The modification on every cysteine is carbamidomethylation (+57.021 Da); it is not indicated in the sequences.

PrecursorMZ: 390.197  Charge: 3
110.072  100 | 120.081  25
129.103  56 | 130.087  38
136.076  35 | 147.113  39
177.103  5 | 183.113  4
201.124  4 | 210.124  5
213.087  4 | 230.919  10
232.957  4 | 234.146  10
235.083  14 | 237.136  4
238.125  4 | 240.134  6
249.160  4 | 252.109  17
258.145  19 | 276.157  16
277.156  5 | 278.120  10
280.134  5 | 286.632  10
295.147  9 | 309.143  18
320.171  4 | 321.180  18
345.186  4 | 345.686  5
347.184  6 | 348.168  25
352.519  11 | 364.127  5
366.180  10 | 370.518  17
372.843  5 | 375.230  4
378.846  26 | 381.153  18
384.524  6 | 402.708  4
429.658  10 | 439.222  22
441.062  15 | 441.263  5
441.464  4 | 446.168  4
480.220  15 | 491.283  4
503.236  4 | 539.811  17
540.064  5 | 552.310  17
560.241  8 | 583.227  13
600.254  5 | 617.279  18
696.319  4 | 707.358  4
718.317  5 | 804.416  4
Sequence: NHEVHIYEK
Posterior probability: 99%
Modifications: none
Molecular formula: C52H77N15O16
Calculated mass: 1167.5673 Da
Bonds covered: 7 of 8
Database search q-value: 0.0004
Protein match: Actin-related protein 2/3 complex subunit 1B (ARPC1B, O15143)
Measured neutral mass: 1167.569 Da
Peptide ends: one end was not made by the enzyme
Stretches of unproven order: N1-H2
Assignments:
147.113  y1
276.157  y2
439.222  y3
552.310  y4
345.186  y5 2+
252.109  b2
381.153  b3
480.220  b4
617.279  b5
309.143  b5 2+
129.103  y1-H2O
130.087  y1-NH3
258.145  y2-H2O
235.083  b2-NH3
364.127  b3-NH3
600.254  b5-NH3
384.524  precursor-NH3 3+
237.136  internal VH
249.160  internal IY-CO
277.156  internal IY
348.168  internal HEV-H2O
366.180  internal HEV
503.236  internal HEVH
110.072  imm H
136.076  imm Y

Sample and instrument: Species: Homo sapiens. Conditions of this sample: material: brain tumor tissue; clinical group: meningioma. The sample was digested using trypsin. Instrument: Q Exactive; fragmentation: HCD.